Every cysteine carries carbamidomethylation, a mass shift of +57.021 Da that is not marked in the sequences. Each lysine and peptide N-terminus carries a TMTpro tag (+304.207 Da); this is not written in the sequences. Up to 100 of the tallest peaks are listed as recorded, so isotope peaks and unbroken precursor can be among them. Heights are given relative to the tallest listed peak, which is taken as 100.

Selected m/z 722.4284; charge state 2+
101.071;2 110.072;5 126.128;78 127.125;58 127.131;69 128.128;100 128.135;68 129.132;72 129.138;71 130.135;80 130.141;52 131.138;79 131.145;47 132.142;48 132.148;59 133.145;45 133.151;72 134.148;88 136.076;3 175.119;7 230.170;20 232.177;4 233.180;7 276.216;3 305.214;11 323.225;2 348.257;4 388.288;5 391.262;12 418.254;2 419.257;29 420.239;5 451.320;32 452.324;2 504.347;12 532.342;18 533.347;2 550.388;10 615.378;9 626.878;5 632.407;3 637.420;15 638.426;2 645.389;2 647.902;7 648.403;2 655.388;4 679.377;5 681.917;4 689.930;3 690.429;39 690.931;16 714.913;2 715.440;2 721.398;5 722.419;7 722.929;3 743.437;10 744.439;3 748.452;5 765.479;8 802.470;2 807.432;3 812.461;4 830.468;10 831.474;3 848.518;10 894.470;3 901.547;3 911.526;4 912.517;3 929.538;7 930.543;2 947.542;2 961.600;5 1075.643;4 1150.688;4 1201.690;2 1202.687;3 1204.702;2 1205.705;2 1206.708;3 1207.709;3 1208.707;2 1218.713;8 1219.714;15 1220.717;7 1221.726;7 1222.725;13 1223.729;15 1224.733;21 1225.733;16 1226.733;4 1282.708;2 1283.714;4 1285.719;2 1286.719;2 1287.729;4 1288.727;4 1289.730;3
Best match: NLM(+15.99)QSVK
Reliability: firm
Alternatives: nothing close
Monoisotopic mass: 1442.8412 Da
Error: +0.7 ppm
Matched intensity: 83%
Bond coverage: 6 of 6
Species: Homo sapiens
Peptide ends: one end was not made by the enzyme
What each peak is: 101.071 Imm-Q, 126.128 tag reporter, 127.125 tag reporter, 127.131 tag reporter, 128.128 tag reporter, 128.135 tag reporter, 129.132 tag reporter, 129.138 tag reporter, 130.135 tag reporter, 130.141 tag reporter, 131.138 tag reporter, 131.145 tag reporter, 132.142 tag reporter, 132.148 tag reporter, 133.145 tag reporter, 133.151 tag reporter, 134.148 tag reporter, 305.214 cleaved tag, 391.262 a_1+, 419.257 b_1+, 451.320 y_1+, 452.324 y_1+ iso1, 504.347 a_2+, 532.342 b_2+, 533.347 b_2+ iso1, 550.388 y_2+, 615.378 b_3-CH4SO+, 637.420 y_3+, 638.426 y_3+ iso1, 679.377 b_3+, 690.429 p-CH4SO++, 690.931 p-CH4SO++ iso1, 743.437 b_4-CH4SO+, 744.439 b_4-CH4SO+ iso1, 748.452 y_4-NH3+, 765.479 y_4+, 807.432 b_4+, 830.468 b_5-CH4SO+, 831.474 b_5-CH4SO+ iso1, 848.518 y_5-CH4SO+, 894.470 b_5+, 912.517 y_5+, 929.538 b_6-CH4SO+, 930.543 b_6-CH4SO+ iso1, 961.600 y_6-CH4SO+

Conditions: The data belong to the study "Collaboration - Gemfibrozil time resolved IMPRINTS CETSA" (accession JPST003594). Sample species: Homo sapiens. Sample conditions: strain: PC3; fraction: 17. Proteolytic enzyme: trypsin. Data were collected with HCD fragmentation on Q Exactive.